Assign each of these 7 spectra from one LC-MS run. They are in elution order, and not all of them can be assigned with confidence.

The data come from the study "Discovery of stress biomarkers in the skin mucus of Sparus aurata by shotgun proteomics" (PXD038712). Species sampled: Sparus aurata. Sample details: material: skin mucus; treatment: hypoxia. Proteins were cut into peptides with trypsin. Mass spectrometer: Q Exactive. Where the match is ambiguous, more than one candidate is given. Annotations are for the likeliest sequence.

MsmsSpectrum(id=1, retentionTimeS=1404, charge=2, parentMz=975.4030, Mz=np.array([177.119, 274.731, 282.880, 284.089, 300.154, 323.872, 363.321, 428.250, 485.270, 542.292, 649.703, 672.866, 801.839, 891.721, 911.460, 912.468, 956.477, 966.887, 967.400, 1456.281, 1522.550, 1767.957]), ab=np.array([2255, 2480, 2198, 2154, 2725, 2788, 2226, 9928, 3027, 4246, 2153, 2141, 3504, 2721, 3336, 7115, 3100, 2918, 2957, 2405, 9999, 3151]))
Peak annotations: 428.250: y4, 485.270: y5 +G, 542.292: y6 +G, 956.477: y9 +REE, 801.839: y14^2, 1522.550: b13, 966.887: p-NH3^2
Candidate: [Acetyl]-SSMNQC[Carbamidomethyl]EDREEGGPPSK
Match confidence: good, 90%
Backbone bonds with an ion: 5 of 16
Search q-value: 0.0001

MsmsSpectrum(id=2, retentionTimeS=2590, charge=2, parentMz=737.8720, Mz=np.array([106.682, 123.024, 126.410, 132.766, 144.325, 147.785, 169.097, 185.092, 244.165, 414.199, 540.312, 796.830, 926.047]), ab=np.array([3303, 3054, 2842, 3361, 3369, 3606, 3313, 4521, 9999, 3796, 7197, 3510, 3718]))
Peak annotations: 244.165: y2 +PK, 540.312: y5 +PAQ, 185.092: b2 +SP, 414.199: b4 +TQ, 169.097: internal PA
Candidate: SPTQVQYMPAQPK
Match confidence: good, 90%
Backbone bonds with an ion: 4 of 12
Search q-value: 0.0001

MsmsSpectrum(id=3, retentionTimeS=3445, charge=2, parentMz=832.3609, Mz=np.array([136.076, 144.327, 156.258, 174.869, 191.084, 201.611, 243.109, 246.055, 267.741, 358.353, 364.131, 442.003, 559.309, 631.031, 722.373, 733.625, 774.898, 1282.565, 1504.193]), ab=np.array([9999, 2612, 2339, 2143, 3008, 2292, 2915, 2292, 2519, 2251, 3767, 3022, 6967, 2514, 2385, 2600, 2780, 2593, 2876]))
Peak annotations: 559.309: y5, 722.373: y6 +Y, 1282.565: y11, 364.131: b3-H2O, 191.084: a2, 136.076: Imm-Y
Candidate: MSYSSEQEYPDLSK
Match confidence: tentative, 60%

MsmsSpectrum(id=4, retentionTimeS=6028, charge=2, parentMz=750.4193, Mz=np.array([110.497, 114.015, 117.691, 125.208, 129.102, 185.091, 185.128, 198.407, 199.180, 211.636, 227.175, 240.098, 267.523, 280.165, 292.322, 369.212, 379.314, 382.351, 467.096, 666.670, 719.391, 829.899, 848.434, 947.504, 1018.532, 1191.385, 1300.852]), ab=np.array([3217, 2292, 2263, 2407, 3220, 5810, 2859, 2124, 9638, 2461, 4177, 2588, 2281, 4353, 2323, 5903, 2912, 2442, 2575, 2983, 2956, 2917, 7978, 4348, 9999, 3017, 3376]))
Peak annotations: 719.391: y7, 848.434: y8 +E, 947.504: y9 +V, 1018.532: y10 +A, 185.128: b2 +IA, 369.212: b4 +PS, 129.102: y1-H2O
Candidate: IAPSIAVESVSDALK
Match confidence: good, 90%
Backbone bonds with an ion: 6 of 14
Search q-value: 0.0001

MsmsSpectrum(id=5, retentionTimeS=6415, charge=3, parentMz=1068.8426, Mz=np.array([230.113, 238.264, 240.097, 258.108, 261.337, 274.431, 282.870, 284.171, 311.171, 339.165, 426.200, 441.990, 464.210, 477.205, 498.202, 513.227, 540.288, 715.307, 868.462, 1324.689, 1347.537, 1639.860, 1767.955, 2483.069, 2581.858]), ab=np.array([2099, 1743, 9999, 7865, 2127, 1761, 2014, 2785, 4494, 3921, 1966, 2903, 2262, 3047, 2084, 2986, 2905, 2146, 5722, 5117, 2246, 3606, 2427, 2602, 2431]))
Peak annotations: 284.171: y2 +HK, 540.288: y4 +QQ, 868.462: y7 +SQI, 1324.689: y11, 1639.860: y14 +TTI, 258.108: b2 +EQ, 240.097: b2-H2O, 339.165: b3-H2O, 426.200: b4-H2O, 513.227: b5-H2O, 715.307: b7-H2O, 230.113: a2
Candidate: EQVSSMASQTEQMQTTITQQVSQIQQHK
Match confidence: good, 90%
Backbone bonds with an ion: 6 of 27
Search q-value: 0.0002

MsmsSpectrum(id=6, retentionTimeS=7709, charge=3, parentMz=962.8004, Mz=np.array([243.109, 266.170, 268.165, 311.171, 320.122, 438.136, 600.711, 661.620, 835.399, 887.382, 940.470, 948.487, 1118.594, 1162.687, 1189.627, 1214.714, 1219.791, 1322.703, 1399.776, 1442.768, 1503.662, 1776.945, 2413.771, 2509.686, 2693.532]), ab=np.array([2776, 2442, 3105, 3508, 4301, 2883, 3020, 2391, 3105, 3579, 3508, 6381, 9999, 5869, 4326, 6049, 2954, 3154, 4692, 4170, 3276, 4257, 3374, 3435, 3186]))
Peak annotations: 835.399: y7, 948.487: y8 +L, 1118.594: y10 +GI, 1189.627: y11 +A, 1442.768: y14 +GPV, 887.382: b8, 268.165: internal PVA
Candidate: TPATTWNDPTEETGPVAGILDTETLEK
Match confidence: tentative, 60%

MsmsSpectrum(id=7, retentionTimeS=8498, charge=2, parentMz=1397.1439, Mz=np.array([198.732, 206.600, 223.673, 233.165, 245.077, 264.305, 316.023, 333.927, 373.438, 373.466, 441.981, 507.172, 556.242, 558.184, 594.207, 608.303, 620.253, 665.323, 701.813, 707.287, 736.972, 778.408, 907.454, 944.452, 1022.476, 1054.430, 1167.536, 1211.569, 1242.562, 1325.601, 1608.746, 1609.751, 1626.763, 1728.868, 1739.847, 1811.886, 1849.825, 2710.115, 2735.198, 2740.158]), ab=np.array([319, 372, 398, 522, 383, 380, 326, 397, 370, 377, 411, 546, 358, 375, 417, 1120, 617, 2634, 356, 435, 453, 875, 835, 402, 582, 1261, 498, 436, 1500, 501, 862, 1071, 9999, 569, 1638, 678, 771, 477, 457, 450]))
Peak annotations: 608.303: y5, 665.323: y6 +G, 778.408: y7 +L, 907.454: y8 +E, 1022.476: y9 +D, 1242.562: y11 +GY, 1626.763: y15, 1739.847: y16 +L, 620.253: b5, 707.287: b6 +S, 1054.430: b9 +FEA, 1608.746: b15, 1609.751: y15-NH3, 233.165: a2, 245.077: internal ED, 507.172: internal FEDD
Candidate: LFEDDSFEALPSSLGYDELGPNSYK
Match confidence: good, 90%
Backbone bonds with an ion: 11 of 24
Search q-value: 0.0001